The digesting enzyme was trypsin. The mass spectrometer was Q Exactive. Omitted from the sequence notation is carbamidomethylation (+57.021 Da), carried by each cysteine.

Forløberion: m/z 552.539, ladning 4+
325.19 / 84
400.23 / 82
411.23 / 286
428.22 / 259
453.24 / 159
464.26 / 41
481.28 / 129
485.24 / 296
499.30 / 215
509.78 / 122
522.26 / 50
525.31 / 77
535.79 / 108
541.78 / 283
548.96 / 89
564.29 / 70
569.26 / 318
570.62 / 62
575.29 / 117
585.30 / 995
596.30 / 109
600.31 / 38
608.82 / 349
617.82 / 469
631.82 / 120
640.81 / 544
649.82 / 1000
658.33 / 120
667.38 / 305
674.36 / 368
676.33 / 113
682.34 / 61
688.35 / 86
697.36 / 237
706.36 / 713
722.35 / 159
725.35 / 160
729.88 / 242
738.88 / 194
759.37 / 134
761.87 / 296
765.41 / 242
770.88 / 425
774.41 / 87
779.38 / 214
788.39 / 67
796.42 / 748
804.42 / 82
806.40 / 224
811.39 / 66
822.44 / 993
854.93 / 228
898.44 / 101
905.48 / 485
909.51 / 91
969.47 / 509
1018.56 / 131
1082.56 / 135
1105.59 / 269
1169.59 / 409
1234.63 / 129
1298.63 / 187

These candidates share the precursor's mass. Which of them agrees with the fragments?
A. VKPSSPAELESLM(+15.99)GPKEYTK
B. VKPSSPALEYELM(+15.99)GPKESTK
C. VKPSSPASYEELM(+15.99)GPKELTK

Option: A; peptide: VKPSSPAELESLM(+15.99)GPKEYTK. The number of matched b and y ions is 19 for A, 9 for B and 7 for C.

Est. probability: 0.99
Fragment ions: b7-H2O^2+ at 325.19; y8-CH4SO^2+ at 453.24; b5-H2O at 481.28; y8^2+ at 485.24; b5 at 499.30; y9-CH4SO^2+ at 509.78; y4-H2O at 522.26; y9^2+ at 541.78; PSSPAE internal at 569.26; y10^2+ at 585.30; y11-CH4SO^2+ at 617.82; y11-H2O^2+ at 640.81; y11^2+ at 649.82; b7 at 667.38; y12-CH4SO^2+ at 674.36; y12-H2O^2+ at 697.36; y12^2+ at 706.36; y13-CH4SO^2+ at 738.88; b15-NH3^2+ at 761.87; y6 at 765.41; y13^2+ at 770.88; y14-CH4SO^2+ at 774.41; b8-NH3 at 779.38; b8 at 796.42; y7-H2O at 804.42; y14^2+ at 806.40; y7 at 822.44; y15^2+ at 854.93; y16^2+ at 898.44; y8-CH4SO at 905.48; b9 at 909.51; y8 at 969.47; y9-CH4SO at 1018.56; y9 at 1082.56; y10-CH4SO at 1105.59; y10 at 1169.59; y11-CH4SO at 1234.63; y11 at 1298.63